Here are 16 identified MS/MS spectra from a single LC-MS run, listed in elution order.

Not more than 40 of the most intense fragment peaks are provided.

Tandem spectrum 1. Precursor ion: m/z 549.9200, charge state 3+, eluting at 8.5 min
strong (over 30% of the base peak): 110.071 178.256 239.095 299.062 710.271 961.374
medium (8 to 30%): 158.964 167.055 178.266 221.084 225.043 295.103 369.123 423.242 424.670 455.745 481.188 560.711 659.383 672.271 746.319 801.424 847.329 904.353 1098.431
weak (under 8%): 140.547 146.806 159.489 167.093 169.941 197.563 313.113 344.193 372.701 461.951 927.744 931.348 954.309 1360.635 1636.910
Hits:
1) [+304.2071]-STGHGGHC[+57.0215]TNC[+57.0215]R (highly likely)
Elemental formula: C57[13C]7H103N23[15N]2O22S2; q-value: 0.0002; Species: Mus musculus
Annotation:
110.071,imm. H
961.374,y8+
710.271,y5+
904.353,y7+
847.329,y6+
481.188,y8++
801.424,b6+
1098.431,y9+
344.193,b4++
372.701,b5++

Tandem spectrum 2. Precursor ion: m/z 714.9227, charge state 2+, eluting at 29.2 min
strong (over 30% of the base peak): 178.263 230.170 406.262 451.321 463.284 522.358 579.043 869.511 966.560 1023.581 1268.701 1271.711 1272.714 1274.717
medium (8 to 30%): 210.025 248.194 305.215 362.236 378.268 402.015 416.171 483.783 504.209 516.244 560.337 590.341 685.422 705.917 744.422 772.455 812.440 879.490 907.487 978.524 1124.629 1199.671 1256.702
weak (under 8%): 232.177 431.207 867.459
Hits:
1) [+304.2071]-TGPPSYAK[+304.2071] (almost certain)
Elemental formula: C53[13C]14H107N11[15N]4O18; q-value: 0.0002; Species: Mus musculus
Annotation:
966.560,y6+
1023.581,y7+
406.262,b1+
451.321,y1+
463.284,b2+
869.511,y5+
522.358,y2+
978.524,b7+
907.487,b6+
305.215,intact tag
685.422,y3+
744.422,b5+
483.783,y6++
772.455,y4+
560.337,b3+
378.268,a1+
705.917,parent-H2O++
879.490,a6+
516.244,int. PPSYA

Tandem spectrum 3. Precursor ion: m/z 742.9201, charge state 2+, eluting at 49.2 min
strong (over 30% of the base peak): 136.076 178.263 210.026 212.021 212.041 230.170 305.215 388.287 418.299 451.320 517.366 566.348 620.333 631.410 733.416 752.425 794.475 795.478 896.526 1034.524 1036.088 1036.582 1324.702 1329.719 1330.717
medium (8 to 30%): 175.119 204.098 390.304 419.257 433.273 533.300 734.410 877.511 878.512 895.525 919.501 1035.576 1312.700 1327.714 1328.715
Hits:
1) [+304.2071]-NNSLWDK[+304.2071] (almost certain)
Elemental formula: C54[13C]14H107N13[15N]4O19; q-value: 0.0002; Species: Mus musculus
Annotation:
451.320,y1+
1034.524,b6+
305.215,intact tag
620.333,b3+
566.348,y2+
733.416,b4+
752.425,y3+
419.257,b1+
734.410,parent-NH3++
919.501,b5+
533.300,b2+

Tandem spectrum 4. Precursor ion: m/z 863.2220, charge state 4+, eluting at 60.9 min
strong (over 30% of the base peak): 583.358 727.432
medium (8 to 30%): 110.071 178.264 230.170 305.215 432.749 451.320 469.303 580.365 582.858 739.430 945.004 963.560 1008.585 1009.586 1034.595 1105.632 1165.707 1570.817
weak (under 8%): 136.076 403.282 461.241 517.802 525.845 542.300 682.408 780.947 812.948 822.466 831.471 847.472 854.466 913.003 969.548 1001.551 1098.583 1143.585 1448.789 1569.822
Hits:
1) [+304.2071]-AK[+304.2071]ELDPTNM[+15.9949]TYITNQAAVHFEK[+304.2071] (almost certain)
Elemental formula: C135[13C]21H248N32[15N]6O46S; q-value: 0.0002; Species: Mus musculus
Annotation:
583.358,b5++
727.432,y3+
580.365,y2+
1165.707,b5+
432.749,y4++
451.320,y1+
110.071,imm. H
739.430,b8++
963.560,y5+
1034.595,y6+
469.303,b3++
945.004,b11++
305.215,intact tag
1105.632,y7+
847.472,y4-NH3+
812.948,b9++
682.408,b7++
136.076,imm. Y
854.466,b10-H2O++
1448.789,y10+
525.845,b4++
517.802,y6++
1001.551,b12++

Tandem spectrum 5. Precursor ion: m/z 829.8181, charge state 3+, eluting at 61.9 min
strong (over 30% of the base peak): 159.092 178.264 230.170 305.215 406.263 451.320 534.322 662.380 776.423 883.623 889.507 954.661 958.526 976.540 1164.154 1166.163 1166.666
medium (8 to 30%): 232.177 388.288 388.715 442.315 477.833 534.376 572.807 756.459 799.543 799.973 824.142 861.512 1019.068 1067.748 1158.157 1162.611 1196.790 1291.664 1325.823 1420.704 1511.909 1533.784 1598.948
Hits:
1) [+304.2071]-TQQNLSWEEIAK[+304.2071]K[+304.2071] (almost certain)
Elemental formula: C93[13C]21H186N22[15N]6O32; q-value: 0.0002; Species: Mus musculus
Annotation:
451.320,y1+
776.423,b4+
889.507,b5+
976.540,b6+
954.661,y3+
305.215,intact tag
406.263,b1+
662.380,b3+
534.322,b2+
883.623,y2+
159.092,imm. W
958.526,b6-H2O+
1420.704,b9+
1291.664,b8+
477.833,y3++
1196.790,y5+
861.512,a5+
1533.784,b10+
799.973,y8++
1067.748,y4+
1019.068,b12++
1325.823,y6+
1598.948,y8+
1511.909,y7+
1162.611,b7+
756.459,y7++
534.376,y4++
442.315,y2++
824.142,parent-NH3+++

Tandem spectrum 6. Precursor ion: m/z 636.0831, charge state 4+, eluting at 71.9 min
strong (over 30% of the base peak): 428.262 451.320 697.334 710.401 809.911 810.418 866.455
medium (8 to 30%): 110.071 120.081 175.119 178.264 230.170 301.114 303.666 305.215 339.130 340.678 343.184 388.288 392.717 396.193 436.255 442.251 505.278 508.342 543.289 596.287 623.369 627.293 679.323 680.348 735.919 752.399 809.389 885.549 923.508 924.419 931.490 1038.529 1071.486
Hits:
1) [+304.2071]-MC[+57.0215]TLIDK[+304.2071]FDEHDGPVR (almost certain)
Elemental formula: C98[13C]14H179N25[15N]4O33S2; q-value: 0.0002; Species: Mus musculus
Annotation:
428.262,y4+
810.418,b4+
697.334,b3+
809.911,y11++
866.455,y12++
436.255,b1+
543.289,y5+
809.389,y7+
752.399,y10++
680.348,y6+
175.119,y1+
110.071,imm. H
596.287,b2+
305.215,intact tag
340.678,y6++
924.419,y8+
923.508,b5+
1071.486,y9+
679.323,b3-H2O+
735.919,b7++
931.490,b10++
1038.529,b6+
396.193,y7-H2O++
120.081,imm. F

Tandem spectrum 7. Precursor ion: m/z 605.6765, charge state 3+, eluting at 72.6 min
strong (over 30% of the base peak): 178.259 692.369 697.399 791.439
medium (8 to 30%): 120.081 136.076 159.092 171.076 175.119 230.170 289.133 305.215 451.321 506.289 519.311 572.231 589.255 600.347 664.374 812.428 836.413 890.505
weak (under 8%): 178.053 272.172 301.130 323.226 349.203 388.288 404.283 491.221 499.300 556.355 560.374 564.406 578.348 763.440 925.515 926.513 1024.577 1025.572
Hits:
1) [+304.2071]-GGSWVVIDPTINPR (almost certain)
Elemental formula: C76[13C]7H132N20[15N]2O23; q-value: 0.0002; Species: Mus musculus
Annotation:
697.399,y6+
692.369,b4+
791.439,b5+
175.119,y1+
506.289,b3+
159.092,imm. W
890.505,b6+
812.428,y7+
305.215,intact tag
600.347,y5+
664.374,a4+
926.513,y8+ M+1
349.203,y6++
1025.572,y9+ M+1
499.300,y4+
925.515,y8+
1024.577,y9+
272.172,y2+
763.440,a5+

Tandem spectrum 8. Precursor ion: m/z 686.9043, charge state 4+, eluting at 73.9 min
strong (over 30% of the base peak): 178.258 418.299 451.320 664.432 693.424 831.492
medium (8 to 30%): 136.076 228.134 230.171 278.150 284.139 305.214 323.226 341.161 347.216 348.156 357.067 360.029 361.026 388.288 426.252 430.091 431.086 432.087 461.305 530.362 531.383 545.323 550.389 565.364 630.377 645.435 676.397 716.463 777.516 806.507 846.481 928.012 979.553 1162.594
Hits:
1) [+304.2071]-IINADSEDPK[+304.2071]YIINVK[+304.2071] (almost certain)
Elemental formula: C106[13C]21H209N23[15N]6O36; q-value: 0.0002; Species: Mus musculus
Annotation:
451.320,y1+
693.424,int. PK[+304.2071]Y
664.432,y3+
418.299,b1+
831.492,b5+
136.076,imm. Y
530.362,int. PK[+304.2071]
777.516,y4+
1162.594,b8+
846.481,b10++
550.389,y2+
531.383,b2+
806.507,int. PK[+304.2071]YI
305.214,intact tag
928.012,b11++
716.463,b4+
228.134,int. IN

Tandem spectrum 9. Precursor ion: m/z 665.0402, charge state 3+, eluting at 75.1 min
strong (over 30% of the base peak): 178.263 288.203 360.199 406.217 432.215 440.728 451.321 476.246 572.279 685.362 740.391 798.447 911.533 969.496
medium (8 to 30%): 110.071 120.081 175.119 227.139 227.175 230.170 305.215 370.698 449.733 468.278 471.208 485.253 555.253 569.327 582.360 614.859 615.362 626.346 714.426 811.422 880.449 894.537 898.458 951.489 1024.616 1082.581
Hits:
1) [+304.2071]-YTGNASALLILPDQGR (almost certain)
Elemental formula: C82[13C]7H146N22[15N]2O27; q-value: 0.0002; Species: Mus musculus
Annotation:
572.279,y5+
798.447,y7+
360.199,y3+
969.496,b7+
685.362,y6+
911.533,y8+
740.391,b4+
880.449,b6-H2O+
175.119,y1+
626.346,b3+
1082.581,b8+
468.278,b1+
898.458,b6+
1024.616,y9+
555.253,y5-NH3+
811.422,b5+
569.327,b2+
227.175,int. LL
951.489,b7-H2O+
305.215,intact tag

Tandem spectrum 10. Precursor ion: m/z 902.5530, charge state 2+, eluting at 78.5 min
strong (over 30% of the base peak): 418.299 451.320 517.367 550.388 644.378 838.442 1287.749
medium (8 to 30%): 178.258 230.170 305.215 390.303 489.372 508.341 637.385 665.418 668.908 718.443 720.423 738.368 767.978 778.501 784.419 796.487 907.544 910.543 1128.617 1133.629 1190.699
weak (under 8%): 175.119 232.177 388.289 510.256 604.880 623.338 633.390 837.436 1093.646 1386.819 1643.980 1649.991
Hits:
1) [+304.2071]-LVPPSVELDVK[+304.2071] (highly likely)
Elemental formula: C71[13C]14H144N14[15N]4O23; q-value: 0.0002; Species: Mus musculus
Annotation:
418.299,b1+
517.367,b2+
1287.749,y9+
451.320,y1+
644.378,y9++
550.388,y2+
390.303,a1+
305.215,intact tag
1190.699,y8+
489.372,a2+
778.501,y4+
665.418,y3+
907.544,y5+
510.256,int. PPSVE
1386.819,y10+
1093.646,y7+
623.338,int. PPSVEL

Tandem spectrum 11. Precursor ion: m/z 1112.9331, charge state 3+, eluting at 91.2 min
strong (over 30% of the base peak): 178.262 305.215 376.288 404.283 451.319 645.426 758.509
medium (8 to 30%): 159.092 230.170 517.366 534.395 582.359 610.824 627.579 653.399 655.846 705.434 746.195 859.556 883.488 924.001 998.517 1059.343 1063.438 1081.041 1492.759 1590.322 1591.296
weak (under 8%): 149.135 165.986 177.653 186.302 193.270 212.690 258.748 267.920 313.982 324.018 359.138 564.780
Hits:
1) [+304.2071]-VLQLTSWDEDAWASK[+304.2071]DTEAMK[+304.2071] (highly likely)
Elemental formula: C130[13C]21H237N29[15N]6O46S; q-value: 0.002; Species: Mus musculus
Annotation:
404.283,b1+
645.426,b3+
451.319,y1+
376.288,a1+
758.509,b4+
305.215,intact tag
517.366,b2+
883.488,y5+
653.399,y3+
859.556,b5+
159.092,imm. W
998.517,y6+
582.359,y2+

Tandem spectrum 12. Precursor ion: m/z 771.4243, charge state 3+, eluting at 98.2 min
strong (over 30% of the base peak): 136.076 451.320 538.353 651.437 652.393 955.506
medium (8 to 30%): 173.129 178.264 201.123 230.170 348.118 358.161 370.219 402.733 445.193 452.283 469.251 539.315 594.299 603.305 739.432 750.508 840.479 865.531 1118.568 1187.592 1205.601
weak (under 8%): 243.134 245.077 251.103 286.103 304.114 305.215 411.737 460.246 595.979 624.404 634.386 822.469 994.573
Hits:
1) [+304.2071]-FSISTDYSLEDVLSK[+304.2071] (almost certain)
Elemental formula: C92[13C]14H168N18[15N]4O34; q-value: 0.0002; Species: Mus musculus
Annotation:
538.353,y2+
955.506,b6+
651.437,y3+
451.320,y1+
136.076,imm. Y
652.393,b3+
1187.592,b8-H2O+
1118.568,b7+
739.432,b4+
1205.601,b8+
539.315,b2+
201.123,int. SI
173.129,int. SI-CO
840.479,b5+
865.531,y5+
452.283,b1+
358.161,int. LED
445.193,int. SLED
750.508,y4+
251.103,int. YS
305.215,intact tag
822.469,b5-H2O+
624.404,a3+
245.077,int. ED
243.134,int. LE
994.573,y6+
634.386,b3-H2O+
286.103,int. STD-H2O
304.114,int. STD

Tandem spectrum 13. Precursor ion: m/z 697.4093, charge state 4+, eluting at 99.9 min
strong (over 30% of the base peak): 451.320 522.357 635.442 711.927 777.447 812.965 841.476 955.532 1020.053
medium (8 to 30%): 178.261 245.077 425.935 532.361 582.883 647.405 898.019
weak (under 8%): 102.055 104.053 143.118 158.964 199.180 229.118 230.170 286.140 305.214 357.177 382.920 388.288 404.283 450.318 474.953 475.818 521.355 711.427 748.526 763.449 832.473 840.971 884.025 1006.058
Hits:
1) [+304.2071]-VK[+304.2071]NLTEEMAGLDEIIAK[+304.2071] (almost certain)
Elemental formula: C105[13C]21H215N23[15N]6O37S; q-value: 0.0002; Species: Mus musculus
Annotation:
522.357,y2+
841.476,b10++
711.927,b7++
451.320,y1+
635.442,y3+
955.532,b12++
777.447,b8++
1020.053,b13++
812.965,b9++
647.405,b6++
582.883,b5++
245.077,int. DE
532.361,b4++
898.019,b11++
475.818,b3++
305.214,intact tag
286.140,int. GLD
102.055,imm. E
357.177,int. AGLD
104.053,imm. M
748.526,y4+
404.283,b1+
229.118,int. LD
832.473,b10-H2O++

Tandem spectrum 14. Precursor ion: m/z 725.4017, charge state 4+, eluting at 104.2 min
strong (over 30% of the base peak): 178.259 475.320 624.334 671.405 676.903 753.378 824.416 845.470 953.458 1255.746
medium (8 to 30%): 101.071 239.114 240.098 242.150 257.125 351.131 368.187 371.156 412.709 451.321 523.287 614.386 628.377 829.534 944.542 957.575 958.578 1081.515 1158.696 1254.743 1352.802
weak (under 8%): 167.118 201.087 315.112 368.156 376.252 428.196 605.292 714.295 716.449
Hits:
1) [+304.2071]-AVPTGDVEDLPC[+57.0215]GLLLSSVGYK[+304.2071] (highly likely)
Elemental formula: C117[13C]14H214N26[15N]4O40S; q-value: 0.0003; Species: Mus musculus
Annotation:
475.320,b2+
845.470,b6+
671.405,y3+
451.321,y1+
614.386,y2+
944.542,b7+
376.252,b1+

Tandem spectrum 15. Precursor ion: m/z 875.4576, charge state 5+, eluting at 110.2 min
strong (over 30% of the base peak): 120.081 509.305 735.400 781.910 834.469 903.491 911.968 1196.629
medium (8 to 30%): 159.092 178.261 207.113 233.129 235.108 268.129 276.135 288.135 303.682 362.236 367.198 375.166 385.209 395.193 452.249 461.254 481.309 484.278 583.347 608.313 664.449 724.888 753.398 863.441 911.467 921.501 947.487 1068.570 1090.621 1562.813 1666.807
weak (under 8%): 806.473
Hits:
1) [+304.2071]-GFPEVSFQPTSVVVVTWESVAPYGGPSSSPAEEGK[+304.2071]R (highly likely)
Elemental formula: C186[13C]14H304N44[15N]4O61; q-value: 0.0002; Species: Mus musculus
Annotation:
911.968,y15++
735.400,b4+
509.305,b2+
781.910,y13++
1196.629,b8+
120.081,imm. F
903.491,b6-H2O+
834.469,b5+
921.501,b6+
947.487,y16++
753.398,y12++
1090.621,y7+
159.092,imm. W
863.441,y14++
724.888,y11++
484.278,int. PTSVV
1068.570,b7+
583.347,int. PTSVVV
207.113,int. SF-CO
288.135,int. TW
276.135,int. FQ
385.209,int. PTSV
362.236,b1+
608.313,y15+++
481.309,a2+
375.166,int. PYGG
235.108,int. SF
664.449,y3+
1562.813,y13+
806.473,a5+

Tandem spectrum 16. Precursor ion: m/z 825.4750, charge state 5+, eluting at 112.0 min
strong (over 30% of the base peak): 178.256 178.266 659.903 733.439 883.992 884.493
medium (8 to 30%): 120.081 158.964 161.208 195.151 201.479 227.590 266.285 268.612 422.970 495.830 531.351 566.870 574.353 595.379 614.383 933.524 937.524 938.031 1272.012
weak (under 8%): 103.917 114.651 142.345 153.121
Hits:
1) [+304.2071]-GK[+304.2071]PVAAGEFWDVVAITAADEK[+304.2071]QELAYK[+304.2071] (highly likely)
Elemental formula: C165[13C]28H304N36[15N]8O53; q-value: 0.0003; Species: Mus musculus
Annotation:
884.493,b11++ M+1
883.992,b11++
733.439,b9++
659.903,b8++
933.524,b12++
566.870,b6++
938.031,y11++ M+1
614.383,y2+
120.081,imm. F
531.351,b5++
595.379,b7++
937.524,y11++
495.830,b4++

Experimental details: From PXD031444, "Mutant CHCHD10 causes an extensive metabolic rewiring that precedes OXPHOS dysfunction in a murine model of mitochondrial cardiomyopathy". The sample comes from Mus musculus. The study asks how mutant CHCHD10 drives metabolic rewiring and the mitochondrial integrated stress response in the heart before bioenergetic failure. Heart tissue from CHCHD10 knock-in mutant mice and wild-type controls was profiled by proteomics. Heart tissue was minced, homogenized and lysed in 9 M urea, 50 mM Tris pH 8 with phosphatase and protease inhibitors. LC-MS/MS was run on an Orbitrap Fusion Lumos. Recorded for this sample: material: heart. Cleaved with trypsin. Acquisition: HCD on Orbitrap Fusion Lumos.